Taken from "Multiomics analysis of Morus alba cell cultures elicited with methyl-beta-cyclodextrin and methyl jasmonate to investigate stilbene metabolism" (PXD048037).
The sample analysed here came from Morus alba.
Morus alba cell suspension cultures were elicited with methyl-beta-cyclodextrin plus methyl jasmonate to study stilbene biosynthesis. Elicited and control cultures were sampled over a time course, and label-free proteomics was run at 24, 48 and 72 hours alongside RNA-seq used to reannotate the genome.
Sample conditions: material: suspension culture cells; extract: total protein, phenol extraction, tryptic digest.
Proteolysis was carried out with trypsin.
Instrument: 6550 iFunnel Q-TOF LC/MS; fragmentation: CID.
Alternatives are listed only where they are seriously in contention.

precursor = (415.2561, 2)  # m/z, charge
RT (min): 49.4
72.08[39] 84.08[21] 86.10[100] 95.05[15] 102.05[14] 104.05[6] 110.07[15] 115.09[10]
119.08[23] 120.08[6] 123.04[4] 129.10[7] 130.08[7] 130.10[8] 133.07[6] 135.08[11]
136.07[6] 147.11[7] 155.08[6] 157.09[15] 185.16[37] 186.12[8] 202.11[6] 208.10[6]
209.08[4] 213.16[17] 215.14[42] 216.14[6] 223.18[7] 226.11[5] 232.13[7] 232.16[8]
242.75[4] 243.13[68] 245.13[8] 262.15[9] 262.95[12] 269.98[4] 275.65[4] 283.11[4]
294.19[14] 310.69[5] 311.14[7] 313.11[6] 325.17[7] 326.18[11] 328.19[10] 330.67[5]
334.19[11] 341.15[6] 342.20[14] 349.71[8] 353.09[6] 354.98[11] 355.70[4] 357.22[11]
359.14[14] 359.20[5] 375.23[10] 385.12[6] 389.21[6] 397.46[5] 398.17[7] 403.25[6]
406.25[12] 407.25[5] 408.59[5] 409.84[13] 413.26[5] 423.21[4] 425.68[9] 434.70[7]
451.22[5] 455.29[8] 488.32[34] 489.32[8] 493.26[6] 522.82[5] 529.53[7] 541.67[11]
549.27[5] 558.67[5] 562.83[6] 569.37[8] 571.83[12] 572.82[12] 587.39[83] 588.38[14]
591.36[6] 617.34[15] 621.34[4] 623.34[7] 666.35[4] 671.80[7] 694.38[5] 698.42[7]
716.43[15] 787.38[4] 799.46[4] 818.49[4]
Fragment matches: 262.15 y2 +SR | 375.23 y3 +L | 488.32 y4 +L | 587.39 y5 +V | 294.19 y5^2 | 716.43 y6 +E | 243.13 b2 +LE | 342.20 b3 +V | 455.29 b4 +L | 245.13 y2-NH3 | 357.22 y3-H2O | 569.37 y5-H2O | 698.42 y6-H2O | 215.14 a2 | 406.25 precursor-H2O^2 | 72.08 immonium V | 86.10 immonium L/I
Shortlist: {"LEVLLSR": 0.90}
Mods: none
Formula: C37H68N10O11
Theoretical neutral mass: 828.5069 Da
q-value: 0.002
Order taken from the database: S6-R7